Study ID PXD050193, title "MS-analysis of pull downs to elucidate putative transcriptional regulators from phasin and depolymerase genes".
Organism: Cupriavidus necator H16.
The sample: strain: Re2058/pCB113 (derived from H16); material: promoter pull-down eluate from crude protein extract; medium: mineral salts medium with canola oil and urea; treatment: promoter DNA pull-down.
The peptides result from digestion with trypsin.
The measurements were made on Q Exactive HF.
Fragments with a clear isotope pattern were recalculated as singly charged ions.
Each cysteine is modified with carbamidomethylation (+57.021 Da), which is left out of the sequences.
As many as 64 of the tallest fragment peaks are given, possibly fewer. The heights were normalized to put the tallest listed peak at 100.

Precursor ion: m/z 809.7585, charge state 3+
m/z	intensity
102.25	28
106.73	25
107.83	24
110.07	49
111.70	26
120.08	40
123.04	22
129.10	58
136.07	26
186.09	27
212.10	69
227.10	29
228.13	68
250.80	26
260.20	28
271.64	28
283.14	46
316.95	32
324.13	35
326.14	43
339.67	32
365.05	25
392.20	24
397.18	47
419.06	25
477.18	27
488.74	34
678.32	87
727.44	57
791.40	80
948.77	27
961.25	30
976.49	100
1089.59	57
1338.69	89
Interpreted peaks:
260.20	y(2)
727.44	y(6)
1338.69	y(12)
324.13	b(3)
678.32	b(7)
339.67	b(7)^2+
791.40	b(8)
976.49	b(10)
488.74	b(10)^2+
1089.59	b(11)
129.10	y(1)-18
186.09	NA internal
212.10	PN internal
227.10	PE internal
228.13	LN internal
283.14	PNA internal
397.18	PNAN internal
110.07	imm(H)
Peptide candidates:
* HADPSAVLNALPNANNTPELQLK, probability 0.90
Molecular formula: C105H171N31O35
Theoretical neutral mass: 2426.2554 Da
Share of listed intensity explained: 68%
Bond coverage: 7 of 22
Protein match: Phosphomannomutase (manB2, Q0K7R0)
Location: 354-376
Organism: Cupriavidus necator
Precursor neutral mass: 2426.254 Da
Order taken from the database: H1-D3, P4-V7, N9-A10, P12-T17, P18-Q21, L22-K23